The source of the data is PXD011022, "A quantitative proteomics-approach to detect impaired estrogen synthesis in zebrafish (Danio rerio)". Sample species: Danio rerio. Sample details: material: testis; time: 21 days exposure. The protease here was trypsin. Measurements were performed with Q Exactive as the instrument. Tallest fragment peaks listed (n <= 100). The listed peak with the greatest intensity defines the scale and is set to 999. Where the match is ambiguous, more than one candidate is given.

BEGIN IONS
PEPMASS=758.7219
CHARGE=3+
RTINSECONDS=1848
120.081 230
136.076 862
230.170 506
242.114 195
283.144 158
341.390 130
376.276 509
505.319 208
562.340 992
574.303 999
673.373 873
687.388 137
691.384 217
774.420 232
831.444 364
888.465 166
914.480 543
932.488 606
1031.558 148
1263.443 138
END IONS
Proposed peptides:
1) (+229.16)-GTGEVTGTVYFNQEGEK(+229.16) 0.99
Precursor error: -6.3 ppm | Matched intensity: 89% | Backbone bonds with an ion: 10 of 16 | Precursor neutral mass: 2273.144 Da | Order taken from the database: G1-E4, Y10-Q13
Peaks accounted for: 120.081 immonium F, 136.076 immonium Y, 230.170 intact tag, 376.276 y1, 505.319 y2, 562.340 y3, 574.303 b4, 673.373 b5, 691.384 y4, 774.420 b6, 831.444 b7, 914.480 b8-H2O, 932.488 b8, 1031.558 b9